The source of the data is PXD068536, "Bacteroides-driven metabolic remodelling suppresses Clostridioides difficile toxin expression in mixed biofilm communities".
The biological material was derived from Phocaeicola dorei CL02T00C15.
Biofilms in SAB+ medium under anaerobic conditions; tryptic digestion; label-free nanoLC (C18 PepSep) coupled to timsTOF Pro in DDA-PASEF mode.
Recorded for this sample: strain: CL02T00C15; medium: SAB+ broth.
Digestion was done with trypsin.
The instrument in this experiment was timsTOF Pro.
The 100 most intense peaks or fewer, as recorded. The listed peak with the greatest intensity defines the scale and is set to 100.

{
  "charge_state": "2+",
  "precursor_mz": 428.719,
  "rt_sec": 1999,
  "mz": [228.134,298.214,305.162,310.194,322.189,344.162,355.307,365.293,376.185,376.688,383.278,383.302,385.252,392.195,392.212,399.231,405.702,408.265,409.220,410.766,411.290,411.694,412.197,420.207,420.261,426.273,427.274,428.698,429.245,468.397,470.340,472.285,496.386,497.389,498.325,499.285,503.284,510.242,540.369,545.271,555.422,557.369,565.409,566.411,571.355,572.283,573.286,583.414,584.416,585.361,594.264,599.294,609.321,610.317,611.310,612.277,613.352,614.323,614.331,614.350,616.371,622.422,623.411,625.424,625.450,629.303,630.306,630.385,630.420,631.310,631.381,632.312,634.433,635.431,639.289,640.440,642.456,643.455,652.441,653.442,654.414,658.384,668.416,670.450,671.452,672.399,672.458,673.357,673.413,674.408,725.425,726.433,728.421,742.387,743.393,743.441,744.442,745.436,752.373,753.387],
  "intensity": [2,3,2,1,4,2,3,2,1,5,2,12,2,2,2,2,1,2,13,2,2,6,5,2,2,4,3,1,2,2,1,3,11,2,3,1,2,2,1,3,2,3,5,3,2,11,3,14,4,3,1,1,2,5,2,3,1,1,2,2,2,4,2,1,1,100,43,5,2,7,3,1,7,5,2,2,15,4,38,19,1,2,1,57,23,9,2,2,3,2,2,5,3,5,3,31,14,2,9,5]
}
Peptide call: NIGYSFR [firm, 98%]
Bond coverage: 5 of 6
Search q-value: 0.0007
Assigned peaks:
- 228.134: b2
- 305.162: y2-NH3
- 322.189: y2
- 392.195: y3-NH3
- 409.220: y3
- 420.207: prec-NH3++
- 572.283: y4
- 573.286: y4 isotope
- 612.277: y5-NH3
- 629.303: y5
- 630.306: y5 isotope
- 631.310: y5 2nd isotope
- 632.312: y5 3rd isotope
- 742.387: y6
- 743.393: y6 isotope